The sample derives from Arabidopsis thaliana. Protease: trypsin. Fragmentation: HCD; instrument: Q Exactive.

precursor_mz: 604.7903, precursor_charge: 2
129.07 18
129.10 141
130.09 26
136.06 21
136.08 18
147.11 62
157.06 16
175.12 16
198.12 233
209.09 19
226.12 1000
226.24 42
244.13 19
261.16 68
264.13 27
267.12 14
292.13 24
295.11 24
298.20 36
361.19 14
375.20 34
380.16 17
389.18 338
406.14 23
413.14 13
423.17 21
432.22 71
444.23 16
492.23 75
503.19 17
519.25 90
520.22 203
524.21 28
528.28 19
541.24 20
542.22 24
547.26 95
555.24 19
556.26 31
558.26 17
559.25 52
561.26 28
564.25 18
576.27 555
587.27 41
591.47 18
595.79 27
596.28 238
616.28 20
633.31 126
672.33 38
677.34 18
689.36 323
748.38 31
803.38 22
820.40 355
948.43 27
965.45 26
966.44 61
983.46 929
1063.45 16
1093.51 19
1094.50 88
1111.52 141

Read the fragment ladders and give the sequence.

A neutral mass of 1207.566 Da follows from the precursor at m/z 604.7903 with charge 2+.

The y ions, taken from the C-terminus, build up from water plus a proton (19.018):
y1 147.11: +128.09 = K
y2 261.16: +114.05 = N
y3 375.20: +114.04 = N
y4 432.22: +57.02 = G
y5 519.25: +87.03 = S
y6 576.27: +57.02 = G
y7 689.36: +113.09 = L/I
y8 820.40: +131.04 = M
y9 983.46: +163.06 = Y
y10 1111.52: +128.06 = Q
From the final y ion to the full peptide (MH+): 97.05 = P

b series, reading in from the N-terminus, initial value a proton (1.007):
b2 226.12: +225.11 = maybe P + Q; order not shown
b3 389.18: +163.06 = Y
b4 520.22: +131.04 = M
b5 633.31: +113.09 = L/I
b(n) 948.43: +315.12 = maybe E + W; order not shown
Last b ion to MH+ minus water: 242.13 = maybe E + L/I, or K + N; order not shown

The matched sequence, PQYMIGSGNNK, has a theoretical mass of 1207.566 Da. The ladders do not distinguish L from I.

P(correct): 0.99
Fragment ions: 147.11 = y1 +K; 261.16 = y2 +N; 375.20 = y3 +N; 432.22 = y4 +G; 519.25 = y5 +S; 576.27 = y6 +G; 689.36 = y7 +I; 820.40 = y8 +M; 983.46 = y9 +Y; 1111.52 = y10 +Q; 556.26 = y10++; 226.12 = b2 +PQ; 389.18 = b3 +Y; 520.22 = b4 +M; 633.31 = b5 +I; 948.43 = b9; 129.10 = y1-H2O; 130.09 = y1-NH3; 244.13 = y2-NH3; 558.26 = y6-H2O; 559.25 = y6-NH3; 672.33 = y7-NH3; 803.38 = y8-NH3; 965.45 = y9-H2O; 966.44 = y9-NH3; 1093.51 = y10-H2O; 1094.50 = y10-NH3; 547.26 = y10-H2O++; 209.09 = b2-NH3; 503.19 = b4-NH3; 616.28 = b5-NH3; 198.12 = a2; 361.19 = a3; 492.23 = a4; 595.79 = parent-H2O++; 596.28 = parent-NH3++; 264.13 = internal QY-CO; 267.12 = internal YM-CO; 292.13 = internal QY; 295.11 = internal YM; 423.17 = internal QYM; 136.08 = imm Y